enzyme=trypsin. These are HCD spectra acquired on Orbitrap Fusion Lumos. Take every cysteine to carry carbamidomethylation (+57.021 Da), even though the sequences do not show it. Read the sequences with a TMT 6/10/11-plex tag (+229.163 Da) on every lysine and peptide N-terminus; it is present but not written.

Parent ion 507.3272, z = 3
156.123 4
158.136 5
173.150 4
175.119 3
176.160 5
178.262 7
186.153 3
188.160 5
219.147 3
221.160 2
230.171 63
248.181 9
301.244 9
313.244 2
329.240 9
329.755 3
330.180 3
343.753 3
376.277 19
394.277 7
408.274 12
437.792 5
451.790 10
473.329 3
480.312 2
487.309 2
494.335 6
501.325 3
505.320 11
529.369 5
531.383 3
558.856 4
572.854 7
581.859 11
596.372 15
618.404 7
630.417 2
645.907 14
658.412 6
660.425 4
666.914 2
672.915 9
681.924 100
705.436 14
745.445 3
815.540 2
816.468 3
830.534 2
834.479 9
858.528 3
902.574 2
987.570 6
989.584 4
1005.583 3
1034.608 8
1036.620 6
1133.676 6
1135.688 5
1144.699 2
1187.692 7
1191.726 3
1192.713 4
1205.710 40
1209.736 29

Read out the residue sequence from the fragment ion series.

For the precursor at m/z 507.3272 in charge state 3+, the neutral mass is 1518.960 Da.

The y ions, taken from the C-terminus, build up from water plus a proton (19.018):
y1 376.277: +357.259 = K(+229.16)
y2 505.320: +129.043 = E
y3 618.404: +113.084 = L/I
y4 705.436: +87.032 = S
y5 834.479: +129.043 = E
From the final y ion to the whole peptide (MH+): 685.49 = tentatively K(+229.16) + V, after taking off the terminal +229.16, order unknown

Stepping through the b ions from the N-terminus, beginning from a proton (1.007):
b1 329.240: +328.233 = V with the terminal +229.16
b3 815.540: +486.300 = tentatively E + K(+229.16), order unknown
b4 902.574: +87.034 = S
b6 1144.699: +242.125 = tentatively E + L/I, order unknown
The whole peptide (MH+ - H2O) lies 357.26 above the last b ion, matching K(+229.16)

b 329.240 plus y 834.479 differs from the neutral mass plus two protons by 357.26 = K(+229.16)

The matched peptide is VKESLEK, calculated mass 1518.959 Da. These steps cannot tell L from I.

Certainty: high, 99%
Matched peaks:
ion	m/z
intact tag	230.17
a1	301.24
b1	329.24
b2^2	343.75
y1	376.28
b3^2	408.27
b4^2	451.79
y2-H2O	487.31
precursor-H2O^3	501.33
y2	505.32
b6^2	572.85
y6^2	596.37
y3	618.40
y4	705.44
b3	815.54
y5-H2O	816.47
y5	834.48
b4	902.57
b6	1144.70